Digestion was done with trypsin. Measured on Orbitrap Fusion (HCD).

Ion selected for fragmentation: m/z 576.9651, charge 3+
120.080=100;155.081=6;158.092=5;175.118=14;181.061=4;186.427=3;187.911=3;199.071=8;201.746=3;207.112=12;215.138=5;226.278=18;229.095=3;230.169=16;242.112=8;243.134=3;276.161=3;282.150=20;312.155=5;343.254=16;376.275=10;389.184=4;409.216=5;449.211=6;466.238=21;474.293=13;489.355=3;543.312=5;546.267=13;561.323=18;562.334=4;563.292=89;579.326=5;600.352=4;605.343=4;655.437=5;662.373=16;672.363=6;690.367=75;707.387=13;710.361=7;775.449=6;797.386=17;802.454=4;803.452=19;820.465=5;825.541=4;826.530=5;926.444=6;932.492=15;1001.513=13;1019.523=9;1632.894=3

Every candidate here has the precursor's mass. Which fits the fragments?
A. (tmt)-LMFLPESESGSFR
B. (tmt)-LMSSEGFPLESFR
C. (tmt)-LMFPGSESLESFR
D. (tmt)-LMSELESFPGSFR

D.

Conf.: very strong, 99%
Peak identities:
m/z 175.118: y(1)
m/z 409.216: y(3)
m/z 466.238: y(4)
m/z 563.292: y(5)
m/z 282.150: y(5)++
m/z 710.361: y(6)
m/z 797.386: y(7)
m/z 343.254: b(1)
m/z 474.293: b(2)
m/z 561.323: b(3)
m/z 690.367: b(4)
m/z 803.452: b(5)
m/z 932.492: b(6)
m/z 1019.523: b(7)
m/z 158.092: y(1)-NH3
m/z 449.211: y(4)-NH3
m/z 546.267: y(5)-NH3
m/z 543.312: b(3)-H2O
m/z 672.363: b(4)-H2O
m/z 1001.513: b(7)-H2O
m/z 662.373: a(4)
m/z 155.081: int PG
m/z 215.138: int EL-CO
m/z 242.112: int PGS
m/z 243.134: int EL
m/z 389.184: int SFPG
m/z 120.080: imm F
m/z 230.169: tag ion